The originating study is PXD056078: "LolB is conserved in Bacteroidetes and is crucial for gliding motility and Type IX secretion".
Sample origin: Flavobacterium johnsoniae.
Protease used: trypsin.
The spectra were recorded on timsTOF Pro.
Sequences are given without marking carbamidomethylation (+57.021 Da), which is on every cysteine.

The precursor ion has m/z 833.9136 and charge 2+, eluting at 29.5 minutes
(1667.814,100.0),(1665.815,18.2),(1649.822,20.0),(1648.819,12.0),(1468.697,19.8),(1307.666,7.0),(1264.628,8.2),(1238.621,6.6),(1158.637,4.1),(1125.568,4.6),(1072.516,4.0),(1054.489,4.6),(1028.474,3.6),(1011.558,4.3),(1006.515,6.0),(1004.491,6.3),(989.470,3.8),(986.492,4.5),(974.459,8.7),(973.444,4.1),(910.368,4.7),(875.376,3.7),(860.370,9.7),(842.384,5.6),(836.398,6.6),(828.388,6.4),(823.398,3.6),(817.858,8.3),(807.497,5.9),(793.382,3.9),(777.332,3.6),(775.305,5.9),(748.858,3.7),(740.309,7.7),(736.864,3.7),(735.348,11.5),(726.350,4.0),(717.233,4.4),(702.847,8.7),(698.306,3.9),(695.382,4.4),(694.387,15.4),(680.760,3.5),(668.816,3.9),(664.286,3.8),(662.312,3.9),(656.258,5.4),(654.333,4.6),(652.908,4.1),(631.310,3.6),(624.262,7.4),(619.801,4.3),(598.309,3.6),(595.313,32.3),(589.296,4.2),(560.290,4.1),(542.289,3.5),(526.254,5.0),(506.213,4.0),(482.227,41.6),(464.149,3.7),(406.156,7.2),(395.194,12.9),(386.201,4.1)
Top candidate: VVTEDDSNLVLSTM[+15.9949]K (99%)
Monoisotopic mass: 1665.8131 Da
Mass error: -0.3 ppm
Intensity explained: 28%
Backbone bonds with an ion: 7 of 14
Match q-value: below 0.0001
Observed mass: 1665.813 Da
Order taken from the database: T3-E4, D5-N8, T13-K15
Ions assigned: 395.19 (y3), 482.23 (y4), 526.25 (b5-H2O), 595.31 (y5), 619.80 (y11^2), 694.39 (y6), 860.37 (b8), 973.44 (b9), 1054.49 (b10-H2O), 1072.52 (b10), 1468.70 (y13)